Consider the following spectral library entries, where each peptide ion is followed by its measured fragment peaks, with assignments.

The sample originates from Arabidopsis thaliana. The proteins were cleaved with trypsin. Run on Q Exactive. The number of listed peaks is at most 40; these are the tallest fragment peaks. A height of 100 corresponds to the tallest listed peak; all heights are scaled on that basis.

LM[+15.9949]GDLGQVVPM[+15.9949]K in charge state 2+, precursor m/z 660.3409
391.202	100	y3+
433.183	13	b4+
490.284	13	?
532.300	6	?
570.281	9	?
575.289	5	?
589.339	4	y5+
596.336	4	?
607.351	11	?
611.340	5	?
615.366	5	?
628.339	7	parent-CH4SO++
652.329	5	?
669.359	9	?
688.377	18	?
710.426	7	y7-CH4SO+
716.374	4	?
731.337	7	b7+
756.372	4	?
766.417	8	b8-CH4SO+
771.416	12	?
774.422	18	y7+
816.393	8	?
823.507	6	y8-CH4SO+
830.405	9	b8+
835.411	15	?
865.476	10	b9-CH4SO+
869.459	5	?
884.500	9	?
887.509	9	y8+
929.481	7	b9+
948.490	7	?
967.568	8	?
995.552	30	y10-CH4SO+
997.525	11	?
1013.534	6	?
1059.553	44	y10+
1077.550	7	?
1110.606	19	?
Confidence in the match: 99%